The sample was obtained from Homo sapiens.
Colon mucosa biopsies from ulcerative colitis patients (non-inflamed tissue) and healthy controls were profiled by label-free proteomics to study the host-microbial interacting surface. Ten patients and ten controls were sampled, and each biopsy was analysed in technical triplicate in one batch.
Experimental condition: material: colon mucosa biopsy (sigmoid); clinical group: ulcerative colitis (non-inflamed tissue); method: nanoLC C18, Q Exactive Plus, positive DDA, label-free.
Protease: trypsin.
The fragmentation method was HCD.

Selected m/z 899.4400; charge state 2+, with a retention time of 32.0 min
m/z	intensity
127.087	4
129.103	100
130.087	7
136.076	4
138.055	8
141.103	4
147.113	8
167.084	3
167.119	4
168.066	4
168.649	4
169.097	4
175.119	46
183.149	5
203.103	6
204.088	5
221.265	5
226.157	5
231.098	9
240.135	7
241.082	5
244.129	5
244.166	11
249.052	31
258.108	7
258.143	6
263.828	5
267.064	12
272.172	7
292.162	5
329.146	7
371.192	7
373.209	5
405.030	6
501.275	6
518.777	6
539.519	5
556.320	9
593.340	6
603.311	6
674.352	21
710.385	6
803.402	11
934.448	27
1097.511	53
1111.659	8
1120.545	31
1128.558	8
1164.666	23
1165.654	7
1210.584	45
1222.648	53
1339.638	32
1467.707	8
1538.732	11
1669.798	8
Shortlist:
1) KMAQELYMEQKNER (confidence 99%)
Mods: none
Chemical formula: C75H124N22O25S2
Calculated monoisotopic mass: 1796.8549 Da
Mass error: +5.8 ppm
From protein: Eukaryotic translation initiation factor 3 subunit B (EIF3B, P55884)
Species: Homo sapiens
Observed mass: 1796.865 Da
Residues whose order the peaks leave open: Q10-E13
Interpreted peaks:
136.076  immonium Y
175.119  y1
329.146  internal-AQE
371.192  internal-QEL
674.352  y5
803.402  y6
934.448  y7
1097.511  y8
1210.584  y9
1339.638  y10
1467.707  y11
1538.732  y12
1669.798  y13